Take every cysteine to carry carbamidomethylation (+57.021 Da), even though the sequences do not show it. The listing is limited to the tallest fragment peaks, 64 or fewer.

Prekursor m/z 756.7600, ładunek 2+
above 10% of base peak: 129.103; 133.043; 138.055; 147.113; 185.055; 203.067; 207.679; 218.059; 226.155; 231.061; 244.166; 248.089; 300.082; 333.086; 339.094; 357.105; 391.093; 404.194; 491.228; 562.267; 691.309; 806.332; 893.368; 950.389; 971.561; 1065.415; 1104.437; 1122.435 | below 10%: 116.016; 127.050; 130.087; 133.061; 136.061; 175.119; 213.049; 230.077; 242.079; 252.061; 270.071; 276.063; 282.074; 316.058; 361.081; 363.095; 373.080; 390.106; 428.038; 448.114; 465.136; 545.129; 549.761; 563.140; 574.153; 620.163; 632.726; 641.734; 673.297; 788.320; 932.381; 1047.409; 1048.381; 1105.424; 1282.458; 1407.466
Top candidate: DDCGDGSDEASCPK 0.99
Mods: only the fixed ones; Monoisotopic mass: 1511.5141 Da; Mass error: -5.7 ppm; Taxon: Homo sapiens; Measured neutral mass: 1511.505 Da; Residues whose order the peaks leave open: none
Fragment assignments: y1 147.113, y2 244.166, y3 404.194, y4 491.228, y5 562.267, y6 691.309, y7 806.332, y8 893.368, y9 950.389, y10 1065.415, y11 1122.435, y12 1282.458, y12²⁺ 641.734, b2 231.061, b3 391.093, b4 448.114, b5 563.140, b6 620.163, y1-H2O 129.103, y1-NH3 130.087, y2-H2O 226.155, y6-H2O 673.297, y7-H2O 788.320, y9-H2O 932.381, y10-H2O 1047.409, y10-NH3 1048.381, y11-H2O 1104.437, y11-NH3 1105.424, y12-H2O²⁺ 632.726, b2-H2O 213.049, b3-H2O 373.080, b5-H2O 545.129, a2 203.067, a3 363.095, internal CG 218.059, internal GDG 230.077, internal DC 276.063, internal DCG 333.086, internal CGDG 390.106, immonium C(cam) 133.043

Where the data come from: Organism(s): Homo sapiens. The sample: strain: OVISE; material: cultured cells; genotype: ARID1A mutant with tet-inducible wild-type ARID1A; treatment: doxycycline (ARID1A induction); dose: 1 µg/ml; time: 96 h; medium: RPMI 1640 with 10% fetal calf serum. Proteolysis was carried out with trypsin. Fragmentation mode: HCD.